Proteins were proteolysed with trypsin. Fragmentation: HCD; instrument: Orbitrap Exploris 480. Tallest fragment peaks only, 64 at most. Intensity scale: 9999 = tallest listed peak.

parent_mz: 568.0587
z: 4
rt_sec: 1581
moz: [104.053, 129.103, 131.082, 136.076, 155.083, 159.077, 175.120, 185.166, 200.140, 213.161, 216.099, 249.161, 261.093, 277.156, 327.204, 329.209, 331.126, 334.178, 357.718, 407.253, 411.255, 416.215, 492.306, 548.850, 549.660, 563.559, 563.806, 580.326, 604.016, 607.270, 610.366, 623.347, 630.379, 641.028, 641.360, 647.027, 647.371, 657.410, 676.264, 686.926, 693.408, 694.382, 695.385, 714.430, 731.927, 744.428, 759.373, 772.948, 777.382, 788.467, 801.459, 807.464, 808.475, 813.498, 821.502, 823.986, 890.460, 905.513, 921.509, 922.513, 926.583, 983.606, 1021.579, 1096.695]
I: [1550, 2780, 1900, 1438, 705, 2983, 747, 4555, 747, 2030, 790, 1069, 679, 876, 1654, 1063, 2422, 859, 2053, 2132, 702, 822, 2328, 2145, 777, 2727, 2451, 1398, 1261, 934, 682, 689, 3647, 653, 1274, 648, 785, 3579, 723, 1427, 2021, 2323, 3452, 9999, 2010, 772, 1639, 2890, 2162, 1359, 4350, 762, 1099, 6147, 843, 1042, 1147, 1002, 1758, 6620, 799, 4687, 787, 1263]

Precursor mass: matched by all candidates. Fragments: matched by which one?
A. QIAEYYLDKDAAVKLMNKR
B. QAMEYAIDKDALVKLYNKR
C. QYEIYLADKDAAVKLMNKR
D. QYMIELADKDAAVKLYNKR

It's B: QAMEYAIDKDALVKLYNKR. The b and y ions that match come to 1 for A, 13 for B, 1 for C and 5 for D.

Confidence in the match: very strong
Assignments: immonium M (104.053) | immonium Y (136.076) | y1 (175.120) | y6 2+ (411.255) | y14 3+ (549.660) | prec-H2O 4+ (563.559) | prec-NH3 4+ (563.806) | y4 (580.326) | y15 3+ (604.016) | y10 2+ (610.366) | y16 3+ (647.027) | y5 (693.408) | y12 2+ (731.927) | y13 2+ (788.467) | y6 (821.502) | y14 2+ (823.986) | y15 2+ (905.513)
Probably co-isolated: TGGDIYIGIVGPVRTGK (3+), giving b2 (159.077) | b3 (216.099) | b4 (331.126) | y6 (657.410) | y7 (714.430) | b8 (777.382) | y8 (813.498) | b9 (890.460) | y9 (926.583) | y10 (983.606) | y11 (1096.695)